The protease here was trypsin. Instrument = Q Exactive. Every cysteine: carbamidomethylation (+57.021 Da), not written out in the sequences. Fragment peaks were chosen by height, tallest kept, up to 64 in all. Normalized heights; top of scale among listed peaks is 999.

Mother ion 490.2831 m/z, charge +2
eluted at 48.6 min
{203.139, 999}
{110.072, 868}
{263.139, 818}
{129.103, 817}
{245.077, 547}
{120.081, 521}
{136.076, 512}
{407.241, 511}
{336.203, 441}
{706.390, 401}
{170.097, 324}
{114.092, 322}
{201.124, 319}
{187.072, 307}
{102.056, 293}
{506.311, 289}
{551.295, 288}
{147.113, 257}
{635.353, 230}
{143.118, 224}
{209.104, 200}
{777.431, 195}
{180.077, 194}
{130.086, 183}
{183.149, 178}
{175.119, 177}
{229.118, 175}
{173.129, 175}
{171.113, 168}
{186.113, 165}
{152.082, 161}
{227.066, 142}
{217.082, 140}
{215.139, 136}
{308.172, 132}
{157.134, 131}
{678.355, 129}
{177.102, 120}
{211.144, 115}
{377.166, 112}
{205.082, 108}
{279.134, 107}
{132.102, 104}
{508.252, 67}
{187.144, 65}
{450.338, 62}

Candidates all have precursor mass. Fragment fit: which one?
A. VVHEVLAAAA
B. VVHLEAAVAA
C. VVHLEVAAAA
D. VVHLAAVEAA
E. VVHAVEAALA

E (VVHAVEAALA).

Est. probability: 0.99
Peak labels:
102.056,immonium E
110.072,immonium H
203.139,y2
308.172,VHA internal
336.203,b3
407.241,b4
506.311,b5
635.353,b6
706.390,b7
777.431,b8